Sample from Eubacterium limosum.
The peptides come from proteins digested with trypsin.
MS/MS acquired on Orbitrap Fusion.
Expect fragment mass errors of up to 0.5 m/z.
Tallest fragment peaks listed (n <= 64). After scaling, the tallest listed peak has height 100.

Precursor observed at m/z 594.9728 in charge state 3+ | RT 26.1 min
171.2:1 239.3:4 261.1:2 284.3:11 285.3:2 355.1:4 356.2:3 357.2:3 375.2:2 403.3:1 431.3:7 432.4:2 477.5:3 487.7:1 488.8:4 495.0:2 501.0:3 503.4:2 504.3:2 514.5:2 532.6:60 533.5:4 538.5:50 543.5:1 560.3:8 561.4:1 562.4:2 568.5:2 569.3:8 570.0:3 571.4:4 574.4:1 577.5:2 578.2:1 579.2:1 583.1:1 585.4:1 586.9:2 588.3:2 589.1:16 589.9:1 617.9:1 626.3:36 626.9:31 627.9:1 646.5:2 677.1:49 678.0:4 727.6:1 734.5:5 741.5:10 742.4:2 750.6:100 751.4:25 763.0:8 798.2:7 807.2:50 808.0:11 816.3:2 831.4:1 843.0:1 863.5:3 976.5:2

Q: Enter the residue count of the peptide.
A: Length: 18 residues.

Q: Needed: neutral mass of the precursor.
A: Applying (m/z − 1.00728) × 3 yields 1781.897 Da.

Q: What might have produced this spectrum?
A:
1) GIIFTGGPSSVHEEGAPK: 99%

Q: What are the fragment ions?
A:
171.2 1 ?
239.3 4 ?
261.1 2 ?
284.3 11 b3
285.3 2 ?
355.1 4 ?
356.2 3 ?
357.2 3 ?
375.2 2 ?
403.3 1 ?
431.3 7 b4
432.4 2 b4 M+1
477.5 3 y9++
487.7 1 ?
488.8 4 ?
495.0 2 ?
501.0 3 ?
503.4 2 ?
504.3 2 ?
514.5 2 b5-H2O
532.6 60 b5
533.5 4 b5 M+1
538.5 50 y16+++
543.5 1 ?
560.3 8 y11-H2O++
561.4 1 ?
562.4 2 ?
568.5 2 ?
569.3 8 y11++
570.0 3 ?
571.4 4 b6-H2O
574.4 1 ?
577.5 2 ?
578.2 1 ?
579.2 1 ?
583.1 1 ?
585.4 1 ?
586.9 2 ?
588.3 2 ?
589.1 16 ?
589.9 1 ?
617.9 1 ?
626.3 36 y13++
626.9 31 ?
627.9 1 ?
646.5 2 ?
677.1 49 y14++
678.0 4 ?
727.6 1 ?
734.5 5 ?
741.5 10 y15-H2O++
742.4 2 ?
750.6 100 y15++
751.4 25 ?
763.0 8 ?
798.2 7 ?
807.2 50 y16++
808.0 11 ?
816.3 2 ?
831.4 1 ?
843.0 1 ?
863.5 3 y17++
976.5 2 ?

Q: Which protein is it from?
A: GMP synthase [glutamine-hydrolyzing] (guaA, A0AAC9QVD6), residues 50 to 67; number of other genes with the same peptide: 1.

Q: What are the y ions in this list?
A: y9, y11, y13, y14, y15, y16 and y17.

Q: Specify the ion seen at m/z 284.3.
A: For m/z 284.3, the assignment is b3: the first 3 residues (GII), charge 1+.

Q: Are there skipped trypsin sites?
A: The peptide contains none.